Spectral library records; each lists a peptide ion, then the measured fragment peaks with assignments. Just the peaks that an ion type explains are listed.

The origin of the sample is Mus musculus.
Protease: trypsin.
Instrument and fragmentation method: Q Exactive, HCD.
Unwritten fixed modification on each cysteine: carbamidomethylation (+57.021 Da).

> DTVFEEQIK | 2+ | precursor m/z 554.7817
120.081[100] = F immonium
86.097[65] = L/I immonium
793.409[42] = y6
147.113[37] = y1
102.055[36] = E immonium
129.102[34] = y1-H2O
189.087[30] = a2
217.082[29] = b2
84.045[26] = E-H2O immonium
298.139[24] = b3-H2O
84.081[22] = K-NH3 immonium
199.072[21] = b2-H2O
646.340[17] = y5
130.086[16] = y1-NH3
88.040[13] = a1
892.472[11] = y7
101.071[9] = Q immonium
201.123[8] = internal TV
241.082[7] = internal EE-H2O
249.124[7] = internal FE-CO
260.197[7] = y2
277.118[7] = internal FE
259.092[6] = internal EE
517.299[6] = y4
173.130[6] = internal TV-CO
534.222[5] = internal FEEQ
Probability: 99%

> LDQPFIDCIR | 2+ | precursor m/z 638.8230
920.468[100] = y7
101.071[96] = Q immonium
120.081[88] = F immonium
175.119[41] = y1
563.262[34] = y4
229.118[32] = b2
201.124[25] = a2
460.740[22] = y7²⁺
515.762[22] = y8-H2O²⁺
676.349[21] = y5
357.176[20] = b3
823.411[18] = y6
448.234[17] = y3
Probability: 99%